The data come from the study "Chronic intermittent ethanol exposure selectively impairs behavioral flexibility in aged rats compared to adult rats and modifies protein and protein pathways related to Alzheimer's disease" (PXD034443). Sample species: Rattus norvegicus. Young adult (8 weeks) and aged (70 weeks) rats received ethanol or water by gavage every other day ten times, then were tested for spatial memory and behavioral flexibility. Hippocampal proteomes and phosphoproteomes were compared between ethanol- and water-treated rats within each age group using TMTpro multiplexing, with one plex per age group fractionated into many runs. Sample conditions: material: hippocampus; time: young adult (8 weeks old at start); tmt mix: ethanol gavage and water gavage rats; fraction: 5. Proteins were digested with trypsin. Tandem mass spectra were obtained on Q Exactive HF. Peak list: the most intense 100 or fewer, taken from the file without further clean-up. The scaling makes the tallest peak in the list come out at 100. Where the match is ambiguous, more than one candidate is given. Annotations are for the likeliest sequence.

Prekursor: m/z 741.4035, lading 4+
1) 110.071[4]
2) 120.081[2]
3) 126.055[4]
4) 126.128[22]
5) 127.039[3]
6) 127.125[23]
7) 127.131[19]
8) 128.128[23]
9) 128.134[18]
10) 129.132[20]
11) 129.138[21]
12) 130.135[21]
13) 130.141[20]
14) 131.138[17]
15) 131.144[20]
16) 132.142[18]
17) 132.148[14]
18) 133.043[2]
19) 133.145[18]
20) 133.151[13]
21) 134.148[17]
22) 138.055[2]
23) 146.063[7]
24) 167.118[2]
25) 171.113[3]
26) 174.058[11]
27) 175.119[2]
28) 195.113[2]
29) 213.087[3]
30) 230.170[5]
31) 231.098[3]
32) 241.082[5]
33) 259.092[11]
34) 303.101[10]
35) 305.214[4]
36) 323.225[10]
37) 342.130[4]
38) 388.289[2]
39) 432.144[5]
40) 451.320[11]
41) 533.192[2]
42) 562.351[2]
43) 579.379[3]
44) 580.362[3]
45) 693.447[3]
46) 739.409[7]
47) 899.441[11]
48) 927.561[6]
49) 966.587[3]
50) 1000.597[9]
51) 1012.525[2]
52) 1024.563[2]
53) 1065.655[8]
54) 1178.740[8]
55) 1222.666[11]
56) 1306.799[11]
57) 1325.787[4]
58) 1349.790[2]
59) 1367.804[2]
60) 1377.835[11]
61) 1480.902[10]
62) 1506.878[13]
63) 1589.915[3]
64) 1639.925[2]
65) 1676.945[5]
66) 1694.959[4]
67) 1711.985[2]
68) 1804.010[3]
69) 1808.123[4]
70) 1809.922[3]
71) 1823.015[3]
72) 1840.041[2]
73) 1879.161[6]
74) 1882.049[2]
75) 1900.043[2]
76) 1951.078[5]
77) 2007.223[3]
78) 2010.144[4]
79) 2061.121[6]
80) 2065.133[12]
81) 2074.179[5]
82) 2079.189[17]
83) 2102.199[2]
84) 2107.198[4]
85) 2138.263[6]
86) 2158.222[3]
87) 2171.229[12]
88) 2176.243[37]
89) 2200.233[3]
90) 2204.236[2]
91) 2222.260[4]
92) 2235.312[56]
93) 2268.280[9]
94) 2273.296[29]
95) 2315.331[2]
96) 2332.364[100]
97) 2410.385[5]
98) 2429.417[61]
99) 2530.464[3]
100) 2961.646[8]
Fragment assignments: y1 (451.320), y2 (579.379), y3 (739.409), y4 (899.441), y5 (1012.525), b3 (966.587), b4 (1065.655), b5 (1178.740), b6 (1306.799), b7 (1377.835), b8 (1506.878), b10 (1694.959), b11 (1823.015), b12 (1951.078), y2-NH3 (562.351), b9-H2O (1589.915), b10-H2O (1676.945), immonium C(cam) (133.043), tag ion (305.214), reporter ion (126.128), reporter ion (127.125), reporter ion (127.131), reporter ion (128.128), reporter ion (128.134), reporter ion (129.132), reporter ion (129.138), reporter ion (130.135), reporter ion (130.141), reporter ion (131.138), reporter ion (131.144), reporter ion (132.142), reporter ion (132.148), reporter ion (133.145), reporter ion (133.151), reporter ion (134.148)
Possible identities:
1. (+304.21)-NK(+304.21)DVLQAETSQQLC(+57.02)C(+57.02)QK(+304.21) [99%]
Molecular formula: C106[13C]21H215N29[15N]6O40S2
Monoisotopic mass: 2961.5834 Da
Mass error: +0.5 ppm
Matched intensity: 42%
Backbone bonds with an ion: 13 of 16
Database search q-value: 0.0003
Taxon: Rattus norvegicus
Observed mass: 2961.585 Da